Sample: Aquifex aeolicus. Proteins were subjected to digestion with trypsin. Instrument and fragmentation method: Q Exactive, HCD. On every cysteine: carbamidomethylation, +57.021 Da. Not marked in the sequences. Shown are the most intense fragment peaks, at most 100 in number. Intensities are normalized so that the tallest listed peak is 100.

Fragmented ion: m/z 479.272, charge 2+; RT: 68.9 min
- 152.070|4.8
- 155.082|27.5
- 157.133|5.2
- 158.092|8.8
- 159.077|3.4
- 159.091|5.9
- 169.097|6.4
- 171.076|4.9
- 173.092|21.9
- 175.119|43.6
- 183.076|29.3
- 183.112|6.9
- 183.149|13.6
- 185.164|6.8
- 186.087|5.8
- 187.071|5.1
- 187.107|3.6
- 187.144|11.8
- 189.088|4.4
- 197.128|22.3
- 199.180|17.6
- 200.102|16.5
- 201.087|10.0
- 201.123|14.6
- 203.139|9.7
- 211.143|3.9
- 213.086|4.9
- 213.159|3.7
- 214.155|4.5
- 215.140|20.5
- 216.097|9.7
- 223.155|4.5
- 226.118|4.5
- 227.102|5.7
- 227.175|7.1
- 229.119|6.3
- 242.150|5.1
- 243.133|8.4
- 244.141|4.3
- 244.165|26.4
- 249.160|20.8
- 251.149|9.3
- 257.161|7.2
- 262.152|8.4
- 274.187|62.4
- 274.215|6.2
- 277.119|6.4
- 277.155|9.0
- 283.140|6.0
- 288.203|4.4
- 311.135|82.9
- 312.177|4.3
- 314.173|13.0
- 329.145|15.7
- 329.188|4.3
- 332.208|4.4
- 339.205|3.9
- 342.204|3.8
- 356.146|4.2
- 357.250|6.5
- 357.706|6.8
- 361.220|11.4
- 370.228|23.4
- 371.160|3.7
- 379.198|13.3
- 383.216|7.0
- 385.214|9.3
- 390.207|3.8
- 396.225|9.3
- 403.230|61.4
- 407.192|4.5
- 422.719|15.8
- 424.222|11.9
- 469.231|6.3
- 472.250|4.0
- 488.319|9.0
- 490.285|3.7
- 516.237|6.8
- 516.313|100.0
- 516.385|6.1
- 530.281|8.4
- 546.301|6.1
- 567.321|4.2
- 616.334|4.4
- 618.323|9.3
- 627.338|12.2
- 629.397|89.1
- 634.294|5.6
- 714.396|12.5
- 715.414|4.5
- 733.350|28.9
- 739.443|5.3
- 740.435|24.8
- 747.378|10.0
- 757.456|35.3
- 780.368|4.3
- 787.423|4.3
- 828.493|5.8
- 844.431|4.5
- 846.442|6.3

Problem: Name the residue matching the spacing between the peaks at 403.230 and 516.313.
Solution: Gap: 113.083 | Match: leucine or isoleucine (L/I) | Residue mass: 113.084

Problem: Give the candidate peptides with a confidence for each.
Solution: EAQLLEVR - firm, 99%

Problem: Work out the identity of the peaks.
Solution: y1-NH3 = 158.09; a2 = 173.09; y1 = 175.12; b2-H2O = 183.08; internal LL-CO = 199.18; internal AQ = 200.10; b2 = 201.09; internal EV-CO = 201.12; internal QL-CO = 214.16; internal LE-CO = 215.14; internal LL = 227.18; internal EV = 229.12; internal QL = 242.15; internal LE = 243.13; y2-NH3 = 257.16; y2 = 274.19; b3-H2O = 311.14; b3 = 329.15; internal LEV = 342.20; y6-H2O^2+ = 370.23; y3 = 403.23; b4-H2O = 424.22; y4 = 516.31; y5 = 629.40; y6-H2O = 739.44; y6-NH3 = 740.44; y6 = 757.46; y7 = 828.49